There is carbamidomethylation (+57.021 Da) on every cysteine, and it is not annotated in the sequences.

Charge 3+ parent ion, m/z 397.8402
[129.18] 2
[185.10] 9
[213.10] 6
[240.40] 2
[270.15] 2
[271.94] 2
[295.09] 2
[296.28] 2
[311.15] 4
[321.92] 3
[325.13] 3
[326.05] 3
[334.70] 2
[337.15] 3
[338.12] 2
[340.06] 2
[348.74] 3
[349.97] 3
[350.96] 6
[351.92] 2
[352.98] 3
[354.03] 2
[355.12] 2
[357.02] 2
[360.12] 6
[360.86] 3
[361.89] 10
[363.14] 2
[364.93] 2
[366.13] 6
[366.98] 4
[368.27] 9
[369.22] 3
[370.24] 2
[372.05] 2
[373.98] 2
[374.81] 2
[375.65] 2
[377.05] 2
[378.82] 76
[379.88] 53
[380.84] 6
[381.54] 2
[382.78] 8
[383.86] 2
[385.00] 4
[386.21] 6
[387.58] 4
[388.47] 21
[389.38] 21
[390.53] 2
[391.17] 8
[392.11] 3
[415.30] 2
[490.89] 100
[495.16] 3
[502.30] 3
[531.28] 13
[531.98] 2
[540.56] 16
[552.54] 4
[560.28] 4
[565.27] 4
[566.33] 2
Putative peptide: IPPKS(ph)SSTS(ph)K
Reliability: weak, 40%
Other candidates: IPPKSS(ph)STS(ph)K (very weak, 20%); IPPKS(ph)SST(ph)SK (very weak, 10%)
The site of the modification is ambiguous.
Ion assignments under the best match:
ion	m/z
y9-H3PO4^2 or y8^2	490.89
y6^2	378.82
y4	502.30

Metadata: The biological source of the sample is Mus musculus. Instrument of acquisition: LTQ Orbitrap Elite. Fragment tolerance: 0.5 m/z.